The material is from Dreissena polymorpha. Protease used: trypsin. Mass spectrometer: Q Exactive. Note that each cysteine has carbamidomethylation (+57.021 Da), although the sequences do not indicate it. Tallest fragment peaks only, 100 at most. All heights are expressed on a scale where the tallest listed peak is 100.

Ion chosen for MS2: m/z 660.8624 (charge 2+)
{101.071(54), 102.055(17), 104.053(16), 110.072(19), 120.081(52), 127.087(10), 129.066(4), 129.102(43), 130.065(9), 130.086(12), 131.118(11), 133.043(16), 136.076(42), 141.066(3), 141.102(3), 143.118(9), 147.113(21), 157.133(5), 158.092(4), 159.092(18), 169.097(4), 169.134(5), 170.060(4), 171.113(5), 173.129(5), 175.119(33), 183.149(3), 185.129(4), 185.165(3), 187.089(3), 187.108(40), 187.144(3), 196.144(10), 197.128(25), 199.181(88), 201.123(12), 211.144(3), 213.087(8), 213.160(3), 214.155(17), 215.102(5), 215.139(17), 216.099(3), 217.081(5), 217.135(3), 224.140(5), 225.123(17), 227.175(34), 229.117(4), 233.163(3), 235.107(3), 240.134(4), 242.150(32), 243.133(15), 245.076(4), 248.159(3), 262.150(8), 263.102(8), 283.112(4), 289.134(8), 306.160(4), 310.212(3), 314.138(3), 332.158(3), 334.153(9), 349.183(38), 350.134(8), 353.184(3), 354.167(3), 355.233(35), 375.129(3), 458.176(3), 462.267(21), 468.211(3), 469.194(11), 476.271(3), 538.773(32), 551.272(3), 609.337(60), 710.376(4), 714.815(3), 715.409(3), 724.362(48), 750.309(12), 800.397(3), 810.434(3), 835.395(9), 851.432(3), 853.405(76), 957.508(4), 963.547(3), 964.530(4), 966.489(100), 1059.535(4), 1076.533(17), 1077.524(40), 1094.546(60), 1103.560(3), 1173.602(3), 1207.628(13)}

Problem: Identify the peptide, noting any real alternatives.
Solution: ILQLEDFISSR (0.99)

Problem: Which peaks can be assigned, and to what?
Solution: 101.071 -> Q immonium, 102.055 -> E immonium, 120.081 -> F immonium, 158.092 -> y1-NH3, 173.129 -> int. IS-CO, 175.119 -> y1, 199.181 -> a2, 201.123 -> int. IS, 214.155 -> int. LQ-CO, 215.139 -> int. LE-CO, 217.081 -> int. ED-CO, 225.123 -> int. LE-H2O, 227.175 -> b2, 235.107 -> int. DF-CO, 242.150 -> int. LQ, 243.133 -> int. LE, 245.076 -> int. ED, 262.150 -> y2, 263.102 -> int. DF, 332.158 -> y3-NH3, 349.183 -> y3, 355.233 -> b3, 462.267 -> y4, 538.773 -> y9-H2O++, 609.337 -> y5, 724.362 -> y6, 835.395 -> y7-H2O, 853.405 -> y7, 966.489 -> y8, 1076.533 -> y9-H2O, 1077.524 -> y9-NH3, 1094.546 -> y9, 1207.628 -> y10

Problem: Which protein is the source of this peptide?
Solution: EF-hand domain-containing protein (DPMN_026685, A0A9D4LT27), residues 24 to 34.

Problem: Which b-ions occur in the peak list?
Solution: b2 and b3.

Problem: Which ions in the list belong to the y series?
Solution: y1, y2, y3, y4, y5, y6, y7, y8, y9 and y10.